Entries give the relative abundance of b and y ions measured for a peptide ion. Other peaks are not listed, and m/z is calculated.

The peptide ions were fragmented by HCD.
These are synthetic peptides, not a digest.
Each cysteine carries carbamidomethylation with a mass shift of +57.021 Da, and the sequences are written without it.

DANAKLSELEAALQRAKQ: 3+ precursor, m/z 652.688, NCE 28
- 147.076 <100> = y1
- 187.071 <18> = b2
- 275.171 <14> = y2
- 301.114 <25> = b3
- 315.688 <6> = y5 2+
- 346.208 <6> = y3
- 372.151 <25> = b4
- 372.230 <14> = y6 2+
- 407.748 <23> = y7 2+
- 415.206 <5> = b8 2+
- 443.267 <35> = y8 2+
- 471.748 <11> = b9 2+
- 500.246 <6> = b5
- 502.310 <19> = y4
- 507.788 <10> = y9 2+
- 536.269 <50> = b10 2+
- 564.330 <12> = y10 2+
- 571.788 <37> = b11 2+
- 607.307 <13> = b12 2+
- 613.330 <21> = b6
- 628.852 <6> = y11 2+
- 630.368 <47> = y5
- 663.849 <3> = b13 2+
- 672.367 <30> = y12 2+
- 700.362 <9> = b7
- 728.910 <47> = y13 2+
- 743.452 <43> = y6
- 792.957 <39> = y14 2+
- 805.928 <12> = b15 2+
- 814.489 <36> = y7
- 828.476 <22> = y15 2+
- 829.405 <31> = b8
- 841.447 <23> = b16 2+
- 885.526 <41> = y8
- 905.495 <66> = b17 2+
- 942.489 <19> = b9
- 1014.569 <10> = y9
- 1071.532 <13> = b10
- 1142.569 <7> = b11
- 1213.606 <5> = b12

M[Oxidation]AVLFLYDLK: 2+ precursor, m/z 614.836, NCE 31
- 147.113 <35> = y1
- 219.080 <57> = b2
- 260.197 <38> = y2
- 318.148 <71> = b3
- 375.224 <11> = y3
- 538.287 <17> = y4
- 691.385 <11> = b6
- 798.440 <53> = y6
- 911.524 <100> = y7
- 1010.592 <58> = y8
- 1081.629 <12> = y9

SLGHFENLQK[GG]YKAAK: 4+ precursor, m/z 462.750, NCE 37
- 147.113 <97> = y1
- 201.123 <42> = b2
- 218.150 <69> = y2
- 258.145 <9> = b3
- 289.187 <100> = y3
- 290.676 <4> = y5 2+
- 336.161 <6> = b6 2+
- 393.182 <6> = b7 2+
- 395.204 <29> = b4
- 411.745 <14> = y6 2+
- 417.282 <64> = y4
- 530.951 <8> = y12 3+
- 532.317 <15> = y8 2+
- 542.272 <16> = b5
- 544.283 <11> = b13 3+
- 549.958 <6> = y13 3+
- 580.345 <98> = y5
- 589.338 <11> = y9 2+
- 653.859 <10> = y10 2+
- 671.315 <30> = b6
- 727.394 <14> = y11 2+
- 785.358 <22> = b7
- 822.483 <61> = y6
- 950.542 <19> = y7
- 1063.626 <8> = y8
- 1177.669 <5> = y9

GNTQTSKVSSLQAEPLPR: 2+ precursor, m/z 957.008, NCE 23
- 272.172 <25> = y2
- 482.309 <94> = y4
- 502.226 <13> = b5
- 611.351 <23> = y5
- 682.388 <13> = y6
- 717.353 <15> = b7
- 756.923 <13> = y14 2+
- 810.447 <15> = y7
- 816.421 <85> = b8
- 820.952 <9> = y15 2+
- 871.476 <28> = y16 2+
- 903.453 <13> = b9
- 923.531 <15> = y8
- 1010.563 <28> = y9
- 1097.595 <100> = y10
- 1196.663 <70> = y11
- 1231.628 <11> = b12
- 1324.758 <13> = y12
- 1411.790 <26> = y13
- 1431.707 <49> = b14
- 1512.838 <9> = y14

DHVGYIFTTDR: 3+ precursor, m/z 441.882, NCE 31
- 175.119 <43> = y1
- 246.624 <2> = y4 2+
- 253.093 <59> = b2
- 290.146 <9> = y2
- 320.158 <5> = y5 2+
- 352.162 <32> = b3
- 391.194 <44> = y3
- 409.183 <50> = b4
- 492.241 <100> = y4
- 572.246 <74> = b5
- 639.310 <60> = y5
- 685.330 <28> = b6
- 752.394 <1> = y6
- 832.399 <1> = b7

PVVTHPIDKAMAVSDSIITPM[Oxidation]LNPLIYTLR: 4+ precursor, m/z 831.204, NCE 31
- 175.119 <17> = y1
- 197.128 <19> = b2
- 288.203 <3> = y2
- 296.197 <8> = b3
- 389.251 <8> = y3
- 397.245 <4> = b4
- 438.271 <12> = y7 2+
- 494.285 <3> = b9 2+
- 529.803 <4> = b10 2+
- 534.303 <22> = b5
- 552.314 <28> = y4
- 625.352 <3> = y10 2+
- 630.842 <10> = b12 2+
- 659.356 <4> = b19 3+
- 665.398 <24> = y5
- 673.879 <41> = y11 2+
- 680.376 <12> = b13 2+
- 723.892 <7> = b14 2+
- 724.403 <12> = y12 2+
- 744.440 <6> = b7
- 778.482 <8> = y6
- 781.406 <12> = b15 2+
- 816.427 <15> = b23 3+
- 824.922 <24> = b16 2+
- 859.467 <9> = b8
- 875.535 <100> = y7
- 881.464 <17> = b17 2+
- 938.006 <10> = b18 2+
- 938.516 <9> = y16 2+
- 987.562 <3> = b9
- 988.530 <16> = b19 2+
- 989.578 <33> = y8
- 1058.599 <5> = b10
- 1102.662 <13> = y9
- 1110.574 <5> = b21 2+
- 1189.640 <6> = b11
- 1260.677 <6> = b12
- 1346.750 <18> = y11
- 1359.745 <7> = b13
- 1447.798 <6> = y12